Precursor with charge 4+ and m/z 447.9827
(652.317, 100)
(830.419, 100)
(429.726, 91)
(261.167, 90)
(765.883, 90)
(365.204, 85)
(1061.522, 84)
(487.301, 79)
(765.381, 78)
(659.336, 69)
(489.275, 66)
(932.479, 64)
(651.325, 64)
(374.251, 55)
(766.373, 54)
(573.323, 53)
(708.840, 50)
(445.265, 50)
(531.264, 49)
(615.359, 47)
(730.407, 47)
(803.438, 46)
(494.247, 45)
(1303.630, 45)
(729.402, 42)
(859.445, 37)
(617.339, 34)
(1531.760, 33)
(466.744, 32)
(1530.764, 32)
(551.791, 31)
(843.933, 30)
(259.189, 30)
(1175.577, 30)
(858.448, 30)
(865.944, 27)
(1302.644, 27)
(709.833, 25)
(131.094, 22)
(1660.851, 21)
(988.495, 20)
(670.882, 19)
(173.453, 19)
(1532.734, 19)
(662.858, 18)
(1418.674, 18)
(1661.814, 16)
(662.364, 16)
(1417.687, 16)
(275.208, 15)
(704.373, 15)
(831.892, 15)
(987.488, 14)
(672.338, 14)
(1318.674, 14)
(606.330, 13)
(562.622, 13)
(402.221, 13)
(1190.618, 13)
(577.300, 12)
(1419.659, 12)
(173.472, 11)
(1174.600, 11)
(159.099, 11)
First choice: SRLDQSVEENQDLKK (99%)
Mods: none | Formula: C73H125N23O29 | Precursor error: +0.2 ppm | Taxon: Mus musculus | Measured neutral mass: 1787.902 Da | Residues the ladder does not order: none
Fragment annotation:
(652.317, 100) "c11 2+"
(830.419, 100) "c14 2+"
(429.726, 91) "z7 2+"
(261.167, 90) "c2"
(765.883, 90) "z13 2+ 13C"
(365.204, 85) "z6 2+"
(1061.522, 84) "c9"
(487.301, 79) "z4"
(765.381, 78) "z13 2+"
(659.336, 69) "none"
(489.275, 66) "c4"
(932.479, 64) "c8"
(651.325, 64) "z11 2+"
(374.251, 55) "c3"
(766.373, 54) "c13 2+"
(573.323, 53) "none"
(708.840, 50) "z12 2+"
(445.265, 50) "none"
(531.264, 49) "c9 2+"
(615.359, 47) "z5"
(730.407, 47) "z6+H"
(803.438, 46) "c7"
(494.247, 45) "z8 2+"
(1303.630, 45) "c11"
(729.402, 42) "z6"
(859.445, 37) "none"
(617.339, 34) "c5"
(1531.760, 33) "z13+H 13C"
(466.744, 32) "c8 2+"
(1530.764, 32) "z13+H"
(551.791, 31) "none"
(843.933, 30) "none"
(259.189, 30) "z2"
(1175.577, 30) "c10"
(858.448, 30) "z7"
(865.944, 27) "none"
(1302.644, 27) "none"
(709.833, 25) "c12 2+"
(131.094, 22) "z1"
(1660.851, 21) "none"
(988.495, 20) "z8+H"
(670.882, 19) "none"
(173.453, 19) "none"
(1532.734, 19) "none"
(662.858, 18) "none"
(1418.674, 18) "none"
(1661.814, 16) "none"
(662.364, 16) "none"
(1417.687, 16) "z12+H"
(275.208, 15) "y2"
(704.373, 15) "c6"
(831.892, 15) "none"
(987.488, 14) "z8"
(672.338, 14) "none"
(1318.674, 14) "none"
(606.330, 13) "none"
(562.622, 13) "z14 3+"
(402.221, 13) "c7 2+"
(1190.618, 13) "none"
(577.300, 12) "none"
(1419.659, 12) "none"
(173.472, 11) "none"
(1174.600, 11) "z10+H"
(159.099, 11) "none"

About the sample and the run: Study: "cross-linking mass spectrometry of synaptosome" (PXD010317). In terms of species, the sample is from Mus musculus. Sample conditions: run type: fraction series; strain: C57BL/6; material: hippocampus; extract: synaptosome fraction; treatment: DSSO cross-linking; fraction: SCX fraction 19. The protease here was trypsin. Peptides were fragmented with ETD and the spectra were recorded on LTQ Orbitrap Elite.